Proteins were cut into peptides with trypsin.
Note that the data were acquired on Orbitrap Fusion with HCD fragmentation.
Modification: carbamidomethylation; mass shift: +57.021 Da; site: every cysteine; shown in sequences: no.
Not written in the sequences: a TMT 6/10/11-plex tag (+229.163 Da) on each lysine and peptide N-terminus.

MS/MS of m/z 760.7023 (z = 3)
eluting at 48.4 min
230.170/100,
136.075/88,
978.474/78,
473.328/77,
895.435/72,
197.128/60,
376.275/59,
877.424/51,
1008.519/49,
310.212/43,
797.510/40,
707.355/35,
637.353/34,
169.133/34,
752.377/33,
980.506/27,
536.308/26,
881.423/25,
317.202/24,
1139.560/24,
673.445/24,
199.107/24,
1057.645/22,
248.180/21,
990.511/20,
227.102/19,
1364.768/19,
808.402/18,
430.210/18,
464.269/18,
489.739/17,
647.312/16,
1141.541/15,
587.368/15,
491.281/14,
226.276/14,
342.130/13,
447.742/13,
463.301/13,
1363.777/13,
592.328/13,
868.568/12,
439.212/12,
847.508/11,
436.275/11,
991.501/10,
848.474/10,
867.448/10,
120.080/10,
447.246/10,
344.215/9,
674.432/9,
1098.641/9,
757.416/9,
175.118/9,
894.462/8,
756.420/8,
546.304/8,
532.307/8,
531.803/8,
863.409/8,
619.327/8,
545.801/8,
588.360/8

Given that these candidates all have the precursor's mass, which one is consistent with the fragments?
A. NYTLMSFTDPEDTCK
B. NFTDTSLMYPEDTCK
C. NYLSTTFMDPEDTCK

The answer is B. Ion matches (b and y): 8 for A, 16 for B and 8 for C.

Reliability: almost certain
Peak annotations:
  120.08 imm F
  136.08 imm Y
  199.11 internal PE-28
  227.10 internal PE
  230.17 tag ion
  342.13 internal PED
  344.22 b1
  376.28 y1
  489.74 y6^2+
  491.28 b2
  536.31 y2
  592.33 b3
  637.35 y3
  707.36 b4
  752.38 y4
  808.40 b5
  863.41 y5-18
  877.42 b6-18
  881.42 y5
  895.44 b6
  978.47 y6
  990.51 b7-18
  991.50 b7-17
  1008.52 b7
  1139.56 b8
  1141.54 y7